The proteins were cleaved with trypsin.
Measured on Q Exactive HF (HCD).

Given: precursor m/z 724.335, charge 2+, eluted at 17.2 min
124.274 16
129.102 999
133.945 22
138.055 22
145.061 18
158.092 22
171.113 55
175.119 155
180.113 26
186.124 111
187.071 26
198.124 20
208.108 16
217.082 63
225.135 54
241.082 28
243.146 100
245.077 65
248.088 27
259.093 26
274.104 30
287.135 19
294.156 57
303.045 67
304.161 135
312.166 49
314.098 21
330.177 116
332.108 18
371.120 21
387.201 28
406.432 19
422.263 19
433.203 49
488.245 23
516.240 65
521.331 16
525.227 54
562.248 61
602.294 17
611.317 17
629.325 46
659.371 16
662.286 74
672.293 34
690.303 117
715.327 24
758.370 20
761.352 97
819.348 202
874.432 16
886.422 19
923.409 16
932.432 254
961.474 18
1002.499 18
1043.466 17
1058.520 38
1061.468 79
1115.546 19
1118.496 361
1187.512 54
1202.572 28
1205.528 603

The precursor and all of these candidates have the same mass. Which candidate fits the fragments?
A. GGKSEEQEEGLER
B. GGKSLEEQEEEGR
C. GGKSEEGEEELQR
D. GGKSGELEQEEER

GGKSGELEQEEER, listed as D. b and y ion matches: 6 for A, 5 for B, 5 for C and 17 for D.

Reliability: 0.90
Explained peaks: int SG 145.06, y1-NH3 158.09, y1 175.12, int GK 186.12, int GE 187.07, b3-H2O 225.14, int EE-H2O 241.08, b3 243.15, int EE 259.09, int SGE 274.10, y2-NH3 287.14, y2 304.16, b4-H2O 312.17, b4 330.18, b5 387.20, y3 433.20, a6 488.25, b6 516.24, y4 562.25, b7-H2O 611.32, b7 629.33, y5-H2O 672.29, y5 690.30, prec-H2O^2 715.33, b8 758.37, y6 819.35, b9 886.42, y7 932.43, y8-H2O 1043.47, y8 1061.47, y9 1118.50, y10-H2O 1187.51, y10 1205.53